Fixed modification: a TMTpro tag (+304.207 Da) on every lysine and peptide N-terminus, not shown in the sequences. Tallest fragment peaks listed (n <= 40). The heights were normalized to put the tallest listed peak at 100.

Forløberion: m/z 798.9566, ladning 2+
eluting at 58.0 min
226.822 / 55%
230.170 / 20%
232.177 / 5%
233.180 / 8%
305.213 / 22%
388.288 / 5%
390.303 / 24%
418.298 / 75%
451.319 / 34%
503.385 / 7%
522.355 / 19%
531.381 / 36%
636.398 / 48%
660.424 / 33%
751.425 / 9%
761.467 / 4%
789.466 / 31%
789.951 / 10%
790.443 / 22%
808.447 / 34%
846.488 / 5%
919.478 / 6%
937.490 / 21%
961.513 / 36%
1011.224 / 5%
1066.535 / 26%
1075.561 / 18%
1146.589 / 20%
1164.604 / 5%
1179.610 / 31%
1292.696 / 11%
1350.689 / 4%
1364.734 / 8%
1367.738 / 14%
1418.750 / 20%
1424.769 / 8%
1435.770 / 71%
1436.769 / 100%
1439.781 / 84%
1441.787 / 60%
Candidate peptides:
* LLEEGDNAK, 0.50
* LIEEGDNAK, 0.50
Precursor neutral mass: 1595.899 Da
What each peak is, assuming the first:
mz,ion
451.319,y(1)
522.355,y(2)
636.398,y(3)
751.425,y(4)
808.447,y(5)
937.490,y(6)
1066.535,y(7)
1179.610,y(8)
418.298,b(1)
531.381,b(2)
660.424,b(3)
789.466,b(4)
846.488,b(5)
961.513,b(6)
1075.561,b(7)
1146.589,b(8)
919.478,y(6)-H2O
390.303,a(1)
503.385,a(2)
761.467,a(4)
789.951,p-H2O^2+
790.443,p-NH3^2+
305.213,tag ion

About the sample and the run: The sample was sourced from Bdellovibrio bacteriovorus HD100. Protease for the digest: trypsin. Mass spectrometer used: Orbitrap Fusion Lumos.